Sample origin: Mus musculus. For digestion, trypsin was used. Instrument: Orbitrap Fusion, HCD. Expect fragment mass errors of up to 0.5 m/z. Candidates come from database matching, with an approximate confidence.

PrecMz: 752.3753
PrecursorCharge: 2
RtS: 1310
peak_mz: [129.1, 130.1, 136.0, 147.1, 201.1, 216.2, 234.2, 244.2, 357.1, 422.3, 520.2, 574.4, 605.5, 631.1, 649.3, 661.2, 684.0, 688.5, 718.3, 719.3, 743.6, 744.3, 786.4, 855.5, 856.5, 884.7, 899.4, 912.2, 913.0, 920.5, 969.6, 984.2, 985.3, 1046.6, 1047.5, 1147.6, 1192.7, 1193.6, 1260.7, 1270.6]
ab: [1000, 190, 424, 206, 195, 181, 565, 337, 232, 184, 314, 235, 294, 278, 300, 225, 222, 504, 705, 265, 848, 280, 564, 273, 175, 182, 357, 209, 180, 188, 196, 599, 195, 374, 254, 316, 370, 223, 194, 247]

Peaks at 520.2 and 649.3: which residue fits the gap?
It works out to 129.1, which fits glutamate (E) (residue mass 129.0).

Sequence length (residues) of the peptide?
The peptide has 13 residues.

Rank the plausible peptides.
KDLTFLHEGNDSK (firm, 99%)

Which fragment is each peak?
129.1,y1-H2O+
147.1,y1+
216.2,a2+ or y2-H2O+
234.2,y2+
244.2,b2+
357.1,b3+
520.2,y5+
574.4,y10++
605.5,b5+
631.1,y11++
649.3,y6+
688.5,y12++
718.3,b6+
719.3,b6+ 13C
743.6,precursor-H2O++
744.3,precursor-NH3++
786.4,y7+
855.5,b7+
856.5,b7+ 13C
899.4,y8+
1046.6,y9+
1047.5,y9+ 13C
1147.6,y10+
1260.7,y11+
1270.6,b11+

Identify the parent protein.
Rap guanine nucleotide exchange factor 2 (Rapgef2, Q8CHG7), residues 875 to 887.